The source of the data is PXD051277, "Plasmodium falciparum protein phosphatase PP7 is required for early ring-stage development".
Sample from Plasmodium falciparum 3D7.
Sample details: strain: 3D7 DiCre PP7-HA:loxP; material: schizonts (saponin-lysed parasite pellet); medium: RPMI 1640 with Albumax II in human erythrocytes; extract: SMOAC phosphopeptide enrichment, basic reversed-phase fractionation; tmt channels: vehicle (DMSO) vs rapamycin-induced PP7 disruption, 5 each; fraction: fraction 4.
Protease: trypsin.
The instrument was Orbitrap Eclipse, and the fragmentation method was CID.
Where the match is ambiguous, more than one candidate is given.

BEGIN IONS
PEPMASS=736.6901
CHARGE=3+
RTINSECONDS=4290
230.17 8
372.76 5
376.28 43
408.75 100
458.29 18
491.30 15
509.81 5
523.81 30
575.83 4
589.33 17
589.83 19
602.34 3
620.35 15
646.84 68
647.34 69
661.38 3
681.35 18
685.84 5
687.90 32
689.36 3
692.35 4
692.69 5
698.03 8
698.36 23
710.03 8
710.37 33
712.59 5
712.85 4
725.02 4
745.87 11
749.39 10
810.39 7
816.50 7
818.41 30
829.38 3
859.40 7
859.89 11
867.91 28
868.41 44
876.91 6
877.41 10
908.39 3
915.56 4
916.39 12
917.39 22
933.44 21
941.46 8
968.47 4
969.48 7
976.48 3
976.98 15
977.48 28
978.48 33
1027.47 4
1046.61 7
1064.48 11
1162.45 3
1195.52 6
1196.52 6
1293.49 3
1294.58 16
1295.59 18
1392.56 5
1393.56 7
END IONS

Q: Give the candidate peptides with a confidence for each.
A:
1. (+229.16)-K(+229.16)NDVMMDS(+79.97)EEDK(+229.16) | very high, 99%

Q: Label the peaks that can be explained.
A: intact tag 230.17 | y1 376.28 | b3²⁺ 408.75 | b4²⁺ 458.29 | y2 491.30 | b5²⁺ 523.81 | b6²⁺ 589.33 | b6²⁺+i 589.83 | y3-H2O 602.34 | y3 620.35 | b7²⁺ 646.84 | b7²⁺+i 647.34 | b8-H3PO4²⁺ 681.35 | b9-H3PO4²⁺ 745.87 | y4 749.39 | b10-H3PO4²⁺ 810.39 | b3 816.50 | y5-H3PO4 818.41 | b11-H3PO4²⁺ 867.91 | b11-H3PO4²⁺+i 868.41 | b11-NH3²⁺ 908.39 | b4 915.56 | y5 916.39 | y6-H3PO4 933.44 | b5 1046.61 | y7-H3PO4 1064.48 | y7 1162.45 | y8-H3PO4 1195.52 | y8-H3PO4+i 1196.52 | y8 1293.49 | y9-H3PO4 1294.58 | y9-H3PO4+i 1295.59 | y9 1392.56 | y9+i 1393.56

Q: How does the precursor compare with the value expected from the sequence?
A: Using the theoretical m/z of 736.6893, one obtains an error of +1.1 ppm.

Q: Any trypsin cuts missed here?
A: The number of missed sites is 1: after K1.

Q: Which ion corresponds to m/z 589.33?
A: The signal at m/z 589.33 corresponds to b6²⁺, namely the first 6 residues (KNDVMM), charge 2+.